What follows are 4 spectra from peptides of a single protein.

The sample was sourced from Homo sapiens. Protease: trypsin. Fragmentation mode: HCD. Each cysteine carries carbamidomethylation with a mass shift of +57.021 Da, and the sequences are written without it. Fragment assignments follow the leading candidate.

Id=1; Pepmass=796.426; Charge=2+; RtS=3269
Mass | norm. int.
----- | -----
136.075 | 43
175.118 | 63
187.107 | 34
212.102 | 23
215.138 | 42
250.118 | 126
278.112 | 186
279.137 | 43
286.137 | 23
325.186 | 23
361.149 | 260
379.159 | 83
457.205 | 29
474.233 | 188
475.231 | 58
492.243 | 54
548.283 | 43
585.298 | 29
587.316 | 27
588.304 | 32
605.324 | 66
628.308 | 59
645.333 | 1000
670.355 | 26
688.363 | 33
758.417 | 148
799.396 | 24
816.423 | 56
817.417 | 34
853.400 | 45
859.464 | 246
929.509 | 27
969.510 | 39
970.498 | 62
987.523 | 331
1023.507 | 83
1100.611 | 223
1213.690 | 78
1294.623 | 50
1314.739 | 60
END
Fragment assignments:
- y1, 175.118
- y4, 548.283
- y5, 645.333
- y6, 758.417
- y7, 859.464
- y8, 987.523
- y9, 1100.611
- y10, 1213.690
- y11, 1314.739
- b2, 278.112
- b3, 379.159
- b4, 492.243
- b5, 605.324
- y5-NH3, 628.308
- y8-H2O, 969.510
- y8-NH3, 970.498
- b3-H2O, 361.149
- b4-H2O, 474.233
- b5-H2O, 587.316
- b5-NH3, 588.304
- b7-H2O, 816.423
- b8-H2O, 929.509
- a2, 250.118
- int(TL), 215.138
- imm Y, 136.075
Candidates:
1. NYTLLQTIPPFER - near certain, 99%

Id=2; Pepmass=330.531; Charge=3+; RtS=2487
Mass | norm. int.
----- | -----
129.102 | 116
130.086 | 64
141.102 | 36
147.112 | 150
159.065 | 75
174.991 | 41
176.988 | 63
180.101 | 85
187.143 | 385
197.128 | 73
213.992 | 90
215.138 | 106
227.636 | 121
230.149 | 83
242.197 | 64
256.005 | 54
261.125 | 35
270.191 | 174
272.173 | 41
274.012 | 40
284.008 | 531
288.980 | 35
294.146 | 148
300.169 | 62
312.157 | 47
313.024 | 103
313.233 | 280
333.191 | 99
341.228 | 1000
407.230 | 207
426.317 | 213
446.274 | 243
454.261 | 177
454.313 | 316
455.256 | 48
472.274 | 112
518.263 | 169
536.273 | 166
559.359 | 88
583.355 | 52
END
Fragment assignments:
- y1, 147.112
- y2, 294.146
- y3, 407.230
- y4, 536.273
- b2, 270.191
- b3, 341.228
- b4, 454.313
- b5, 583.355
- y1-H2O, 129.102
- y1-NH3, 130.086
- y2-CH4SO, 230.149
- y4-CH4SO, 472.274
- y4-H2O, 518.263
- a2, 242.197
- a3, 313.233
- a4, 426.317
- int(LM[+15.9949]), 261.125
Candidates:
1. RLALELM[+15.9949]K - near certain, 99%

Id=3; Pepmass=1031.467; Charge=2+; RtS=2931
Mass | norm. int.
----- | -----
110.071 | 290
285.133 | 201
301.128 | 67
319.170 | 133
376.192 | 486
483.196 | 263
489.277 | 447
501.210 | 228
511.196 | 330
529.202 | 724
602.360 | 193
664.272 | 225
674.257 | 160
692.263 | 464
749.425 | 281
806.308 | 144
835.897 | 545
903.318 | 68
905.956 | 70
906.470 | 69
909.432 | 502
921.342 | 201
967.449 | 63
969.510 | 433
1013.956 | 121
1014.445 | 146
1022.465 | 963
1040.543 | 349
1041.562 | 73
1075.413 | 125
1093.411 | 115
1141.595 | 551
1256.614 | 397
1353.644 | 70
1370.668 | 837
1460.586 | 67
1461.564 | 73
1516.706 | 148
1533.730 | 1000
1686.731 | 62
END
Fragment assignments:
- y3, 319.170
- y4, 376.192
- y5, 489.277
- y6, 602.360
- y7, 749.425
- y9, 969.510
- y10, 1040.543
- y11, 1141.595
- y12, 1256.614
- y13, 1370.668
- y14, 1533.730
- y15++, 835.897
- y16++, 909.432
- b4, 529.202
- b5, 692.263
- b6, 806.308
- b7, 921.342
- b9, 1093.411
- b12, 1460.586
- b14, 1686.731
- y13-NH3, 1353.644
- y14-NH3, 1516.706
- b4-H2O, 511.196
- b5-H2O, 674.257
- b7-H2O, 903.318
- b9-H2O, 1075.413
- a4, 501.210
- a5, 664.272
- parent-H2O++, 1022.465
- int(FH), 285.133
- int(HY), 301.128
- imm H, 110.071
Candidates:
1. EDFHYNDTAGYFIIGGSR - near certain, 99%

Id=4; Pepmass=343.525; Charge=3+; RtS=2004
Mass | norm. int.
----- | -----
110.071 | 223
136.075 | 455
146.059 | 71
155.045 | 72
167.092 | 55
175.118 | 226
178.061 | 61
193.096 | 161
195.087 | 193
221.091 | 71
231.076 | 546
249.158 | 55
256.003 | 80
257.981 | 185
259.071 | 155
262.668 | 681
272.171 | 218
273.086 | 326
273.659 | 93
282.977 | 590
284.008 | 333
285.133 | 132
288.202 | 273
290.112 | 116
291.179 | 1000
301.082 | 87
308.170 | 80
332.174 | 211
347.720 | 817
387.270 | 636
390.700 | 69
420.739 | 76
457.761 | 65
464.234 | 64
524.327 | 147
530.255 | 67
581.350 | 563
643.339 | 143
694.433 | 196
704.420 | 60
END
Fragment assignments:
- y1, 175.118
- y2, 288.202
- y3, 387.270
- y4, 524.327
- y4++, 262.668
- y5, 581.350
- y5++, 291.179
- y6, 694.433
- y6++, 347.720
- y8++, 457.761
- y7-NH3++, 420.739
- b2-NH3, 155.045
- int(GH-CO), 167.092
- int(GY-CO), 193.096
- int(GH), 195.087
- int(GY), 221.091
- int(LGH), 308.170
- imm H, 110.071
- imm Y, 136.075
Candidates:
1. NGYLGHVIR - near certain, 99%

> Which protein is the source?
Protein sel-1 homolog 3 (SEL1L3, Q68CR1).

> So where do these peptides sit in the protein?
NYTLLQTIPPFER (201-213), EDFHYNDTAGYFIIGGSR (389-406), RLALELMK (748-755), NGYLGHVIR (871-879).

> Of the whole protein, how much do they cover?
The coverage comes to 48 of 1132 residues, or 4%.